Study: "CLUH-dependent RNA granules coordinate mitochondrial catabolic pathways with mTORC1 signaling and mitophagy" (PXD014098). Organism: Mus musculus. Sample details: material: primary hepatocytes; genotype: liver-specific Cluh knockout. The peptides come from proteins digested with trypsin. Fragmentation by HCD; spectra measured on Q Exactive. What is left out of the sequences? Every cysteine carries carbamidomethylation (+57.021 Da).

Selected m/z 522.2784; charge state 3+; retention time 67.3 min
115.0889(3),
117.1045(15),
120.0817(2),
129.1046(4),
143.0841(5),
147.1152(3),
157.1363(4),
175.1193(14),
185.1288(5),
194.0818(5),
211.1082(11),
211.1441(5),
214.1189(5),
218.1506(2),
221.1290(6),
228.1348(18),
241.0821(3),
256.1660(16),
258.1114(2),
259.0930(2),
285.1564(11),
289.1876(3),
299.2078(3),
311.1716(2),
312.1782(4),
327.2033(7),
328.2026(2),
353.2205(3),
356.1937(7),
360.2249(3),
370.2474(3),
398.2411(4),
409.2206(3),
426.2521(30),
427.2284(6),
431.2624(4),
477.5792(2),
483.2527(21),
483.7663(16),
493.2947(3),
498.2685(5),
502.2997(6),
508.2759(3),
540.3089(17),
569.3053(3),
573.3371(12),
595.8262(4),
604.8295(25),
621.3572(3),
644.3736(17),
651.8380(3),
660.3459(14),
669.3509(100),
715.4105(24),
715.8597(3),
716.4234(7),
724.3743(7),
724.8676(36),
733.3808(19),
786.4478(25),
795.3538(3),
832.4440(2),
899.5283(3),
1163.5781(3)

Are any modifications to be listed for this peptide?
No, nothing to report.

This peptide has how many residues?
Number of residues: 13.

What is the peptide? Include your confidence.
VQEEIDNVIGRHR (0.99)

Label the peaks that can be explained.
y1+ = 175.12, y2+ = 312.18, y7++ = 426.25, y8++ = 483.77, y9++ = 540.31, y10++ = 604.83, y11++ = 669.35, y12++ = 733.38, b2+ = 228.13, y4-NH3+ = 508.28, y5-NH3+ = 621.36, y10-H2O++ = 595.83, y11-H2O++ = 660.35, y12-H2O++ = 724.37, y12-NH3++ = 724.87, b2-NH3+ = 211.11, int(NV) = 214.12, int(EE-H2O) = 241.08, int(QE) = 258.11, int(EE) = 259.09
Looks chimeric with: AAIAAAAAAAAAK, 2+, precursor 521.31. Ions: y2+ = 218.15, b3+ = 256.17, y3+ = 289.19, b4+ = 327.20, y4+ = 360.22, b5+ = 398.24, y5+ = 431.26, y6+ = 502.30, y7+ = 573.34, y8+ = 644.37, y9+ = 715.41, y10+ = 786.45, y11+ = 899.53